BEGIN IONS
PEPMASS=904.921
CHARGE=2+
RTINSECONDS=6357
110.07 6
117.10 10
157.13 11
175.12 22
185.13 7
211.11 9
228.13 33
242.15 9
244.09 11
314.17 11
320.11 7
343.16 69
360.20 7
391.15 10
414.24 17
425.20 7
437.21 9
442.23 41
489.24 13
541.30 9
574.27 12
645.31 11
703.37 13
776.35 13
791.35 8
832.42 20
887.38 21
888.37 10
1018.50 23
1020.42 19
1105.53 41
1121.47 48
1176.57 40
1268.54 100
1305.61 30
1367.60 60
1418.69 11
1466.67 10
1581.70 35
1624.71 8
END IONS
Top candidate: ALGC[Methylthio]LEASWETIEQGR
Certainty: 0.99
Mods: methylthio (MMTS) blocking on C4
Molecular formula: C76H121N21O26S2
Monoisotopic mass: 1807.8233 Da
Explained intensity: 33%
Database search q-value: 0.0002
Measured neutral mass: 1807.827 Da
Fragment assignments:
175.12,y1
185.13,b2
242.15,b3
314.17,int LEA
320.11,int LGC[Methylthio]
360.20,y3
391.15,b4
489.24,y4
703.37,y6
791.35,b8
832.42,y7
1018.50,y8
1105.53,y9
1176.57,y10
1305.61,y11
1418.69,y12
1624.71,y14

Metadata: The material is from Rattus norvegicus. Recorded for this sample: strain: BXH6 recombinant inbred; material: liver; genotype: Tuft1 nonsense mutant. The sample was digested using trypsin. Spectra from Orbitrap Exploris 480, fragmentation method HCD.